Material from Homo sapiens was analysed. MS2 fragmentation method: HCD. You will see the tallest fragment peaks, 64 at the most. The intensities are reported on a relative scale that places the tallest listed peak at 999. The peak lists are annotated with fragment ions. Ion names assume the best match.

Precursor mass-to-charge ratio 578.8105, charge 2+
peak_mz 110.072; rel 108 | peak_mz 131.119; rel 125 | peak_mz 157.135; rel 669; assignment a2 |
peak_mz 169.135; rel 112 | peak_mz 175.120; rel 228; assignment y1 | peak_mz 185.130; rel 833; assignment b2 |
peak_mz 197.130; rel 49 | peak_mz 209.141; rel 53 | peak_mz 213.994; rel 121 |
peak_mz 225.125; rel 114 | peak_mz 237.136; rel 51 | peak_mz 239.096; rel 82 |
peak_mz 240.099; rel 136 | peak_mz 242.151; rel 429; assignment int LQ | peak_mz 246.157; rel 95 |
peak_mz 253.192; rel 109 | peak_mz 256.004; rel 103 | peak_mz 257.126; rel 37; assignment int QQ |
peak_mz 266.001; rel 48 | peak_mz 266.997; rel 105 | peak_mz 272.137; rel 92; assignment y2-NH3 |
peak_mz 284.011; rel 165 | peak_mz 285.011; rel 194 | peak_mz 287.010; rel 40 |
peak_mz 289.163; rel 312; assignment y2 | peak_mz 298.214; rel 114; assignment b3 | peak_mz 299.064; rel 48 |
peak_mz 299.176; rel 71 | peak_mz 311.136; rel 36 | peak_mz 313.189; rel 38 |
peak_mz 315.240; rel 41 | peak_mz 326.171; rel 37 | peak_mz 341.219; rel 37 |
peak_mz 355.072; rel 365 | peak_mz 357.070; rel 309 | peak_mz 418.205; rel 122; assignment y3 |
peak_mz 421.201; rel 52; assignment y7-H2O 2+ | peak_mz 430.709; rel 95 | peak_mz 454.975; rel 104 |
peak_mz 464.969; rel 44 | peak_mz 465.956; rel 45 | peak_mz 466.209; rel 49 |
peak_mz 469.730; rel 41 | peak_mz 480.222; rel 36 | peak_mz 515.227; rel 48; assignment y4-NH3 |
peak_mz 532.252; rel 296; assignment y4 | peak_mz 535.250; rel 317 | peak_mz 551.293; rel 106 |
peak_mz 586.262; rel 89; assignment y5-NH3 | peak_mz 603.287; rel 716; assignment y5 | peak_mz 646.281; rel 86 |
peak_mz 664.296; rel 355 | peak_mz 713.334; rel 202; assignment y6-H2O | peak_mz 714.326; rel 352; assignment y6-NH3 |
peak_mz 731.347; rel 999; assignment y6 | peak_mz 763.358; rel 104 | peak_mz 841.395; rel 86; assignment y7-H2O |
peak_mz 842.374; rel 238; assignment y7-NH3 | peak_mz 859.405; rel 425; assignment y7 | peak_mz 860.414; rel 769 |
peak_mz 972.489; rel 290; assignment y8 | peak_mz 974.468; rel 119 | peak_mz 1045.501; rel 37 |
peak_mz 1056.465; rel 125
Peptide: ALLQQANENR
Probability correct: 99%
Competing matches: none in contention
Mods: none
Monoisotopic mass: 1155.5996 Da
Mass error: +5.9 ppm
Share of listed intensity explained: 56%
Bond coverage: 8 of 9
Protein match: Succinate dehydrogenase assembly factor 3, mitochondrial (SDHAF3, Q9NRP4)
Species: Homo sapiens